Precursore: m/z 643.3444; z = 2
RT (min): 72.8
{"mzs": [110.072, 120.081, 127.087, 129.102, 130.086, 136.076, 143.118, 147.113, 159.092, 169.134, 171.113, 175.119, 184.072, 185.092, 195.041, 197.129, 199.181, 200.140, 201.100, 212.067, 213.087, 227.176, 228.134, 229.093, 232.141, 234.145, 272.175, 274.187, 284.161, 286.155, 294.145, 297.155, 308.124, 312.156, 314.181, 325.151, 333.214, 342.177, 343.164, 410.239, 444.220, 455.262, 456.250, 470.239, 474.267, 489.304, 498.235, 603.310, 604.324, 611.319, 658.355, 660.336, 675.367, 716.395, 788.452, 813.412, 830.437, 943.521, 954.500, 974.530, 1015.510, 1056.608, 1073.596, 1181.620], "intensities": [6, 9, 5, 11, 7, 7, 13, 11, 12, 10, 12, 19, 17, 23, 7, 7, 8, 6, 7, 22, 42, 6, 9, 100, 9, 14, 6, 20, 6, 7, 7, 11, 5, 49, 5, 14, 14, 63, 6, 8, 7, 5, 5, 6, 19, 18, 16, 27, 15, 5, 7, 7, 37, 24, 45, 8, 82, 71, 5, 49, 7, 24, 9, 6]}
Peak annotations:
y1 +K: 147.113
y2 +S: 234.145
y3 +V: 333.214
y5 +GV: 489.304
y7 +AD: 675.367
y8 +I: 788.452
y9 +W: 974.530
y10 +V: 1073.596
b2 +DP: 213.087
b3 +V: 312.156
b4 +W: 498.235
b5 +I: 611.319
y1-H2O: 129.102
y1-NH3: 130.086
b3-H2O: 294.145
a2: 185.092
a3: 284.161
a4: 470.239
internal ADGV: 343.164
imm. W: 159.092
Match: DPVWIADGVVSK, probability 99%
Modifications: none
Theoretical neutral mass: 1284.6714 Da
Precursor mass error: +2.2 ppm
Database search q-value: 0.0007
Measured neutral mass: 1284.674 Da
Stretches of unproven order: D1-P2, A6-D7, G8-V9

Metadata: The specimen is from Methylocystis hydrogenophila. Experimental condition: strain: SC2; material: cells. Protease used: trypsin. Spectra from Q Exactive.